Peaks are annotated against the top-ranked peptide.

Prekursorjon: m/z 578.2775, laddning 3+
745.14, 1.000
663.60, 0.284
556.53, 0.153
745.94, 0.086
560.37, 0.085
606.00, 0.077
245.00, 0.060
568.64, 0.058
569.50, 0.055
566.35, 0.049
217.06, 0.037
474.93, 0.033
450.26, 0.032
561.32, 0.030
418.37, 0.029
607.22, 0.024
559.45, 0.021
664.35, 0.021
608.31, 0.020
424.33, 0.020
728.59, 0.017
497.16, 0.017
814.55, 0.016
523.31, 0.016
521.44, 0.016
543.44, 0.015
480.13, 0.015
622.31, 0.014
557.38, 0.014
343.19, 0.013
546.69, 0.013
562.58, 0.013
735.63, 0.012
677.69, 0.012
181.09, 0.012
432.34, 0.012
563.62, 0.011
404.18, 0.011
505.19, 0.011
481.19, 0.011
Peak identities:
745.14	y12^2
663.60	y11^2
556.53	y9^2
606.00	y10^2
245.00	b2
217.06	a2
474.93	y8^2
418.37	y7^2
Proposed peptide: DEYDVYLGSQPYKR
Chance of being right: 99%
Calculated monoisotopic mass: 1731.8104 Da | Error: +0.1 ppm | Explained intensity: 68% | Backbone bonds with an ion: 6 of 13

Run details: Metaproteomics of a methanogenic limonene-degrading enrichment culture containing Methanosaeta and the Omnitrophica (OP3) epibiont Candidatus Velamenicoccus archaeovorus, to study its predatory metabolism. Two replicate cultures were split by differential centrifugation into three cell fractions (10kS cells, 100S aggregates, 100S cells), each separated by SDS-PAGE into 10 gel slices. The sample: run type: fraction series; organism: Methanosaeta and Candidatus Velamenicoccus archaeovorus (enrichment culture); material: cells; medium: methanogenic medium with limonene as carbon source; extract: 10 000 S pellet (10kS cells); fraction: gel slice 01. Proteolysis: trypsin. Instrument used: LTQ Orbitrap Velos. Fragmentation used: CID. Fragments were measured at unit resolution, so match them within 0.5 m/z.